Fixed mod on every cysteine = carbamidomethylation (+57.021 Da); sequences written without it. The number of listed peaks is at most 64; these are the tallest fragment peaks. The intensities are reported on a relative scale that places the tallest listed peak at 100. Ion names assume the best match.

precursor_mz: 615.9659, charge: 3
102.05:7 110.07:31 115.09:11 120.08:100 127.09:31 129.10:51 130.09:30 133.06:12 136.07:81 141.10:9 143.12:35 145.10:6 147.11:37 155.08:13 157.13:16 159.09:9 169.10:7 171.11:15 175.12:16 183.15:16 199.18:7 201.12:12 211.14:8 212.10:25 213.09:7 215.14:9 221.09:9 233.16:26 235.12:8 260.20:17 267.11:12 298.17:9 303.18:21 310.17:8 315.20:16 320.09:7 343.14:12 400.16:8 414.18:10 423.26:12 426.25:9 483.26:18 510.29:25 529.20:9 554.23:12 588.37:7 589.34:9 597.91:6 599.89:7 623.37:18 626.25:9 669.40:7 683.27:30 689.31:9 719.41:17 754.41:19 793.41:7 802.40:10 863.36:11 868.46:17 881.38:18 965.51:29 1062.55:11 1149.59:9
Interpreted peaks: 120.08 is imm(F) | 136.07 is imm(Y) | 129.10 is y1-H2O | 147.11 is y1 | 127.09 is a2 | 110.07 is imm(H) | 683.27 is b6 | 130.09 is y1-NH3 | 965.51 is y8 | 212.10 is PN internal | 510.29 is y4 | 754.41 is y6 | 623.37 is y5 | 881.38 is b8 | 483.26 is y8 2+ | 260.20 is y2 | 868.46 is y7 | 155.08 is b2 | 554.23 is b5 | 201.12 is LS internal | 343.14 is PNM internal | 267.11 is HE internal | 423.26 is y3 | 863.36 is b8-H2O | 414.18 is FHE internal | 529.20 is DFHE internal | 626.25 is PDFHE internal | 400.16 is DFH internal | 102.05 is imm(E) | 213.09 is PD internal
Proposed sequence: GPDFHEPTPNMLSYLK
Confidence in the match: confident, 99%
Close rivals: none
Modifications: none
Molecular formula: C84H124N20O25S
Theoretical neutral mass: 1844.8767 Da
Mass error: -0.5 ppm
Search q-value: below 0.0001
Measured neutral mass: 1844.876 Da

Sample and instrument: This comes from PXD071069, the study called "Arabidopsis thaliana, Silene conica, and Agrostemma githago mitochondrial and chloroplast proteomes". The study asks how loss of mitochondrial tRNA and ribosomal protein genes has reshaped the mitochondrial translation machinery, by comparing proteomes of purified mitochondria, purified chloroplasts and total leaf tissue across flowering plants with different mitochondrial gene content. Two biological replicates were taken per species and sample type. This subset holds the Arabidopsis thaliana purified chloroplast replicates. Sample conditions: organism: Arabidopsis thaliana; strain: Col-0; material: purified chloroplasts from rosette leaves; time: about 9 weeks after sowing; medium: potting mix, short day (10 h light); extract: PreOmics iST lysis, S-trap tryptic digest. Digestion of the proteins employed trypsin. The mass spectrometer used was Q Exactive HF, with HCD as the fragmentation method.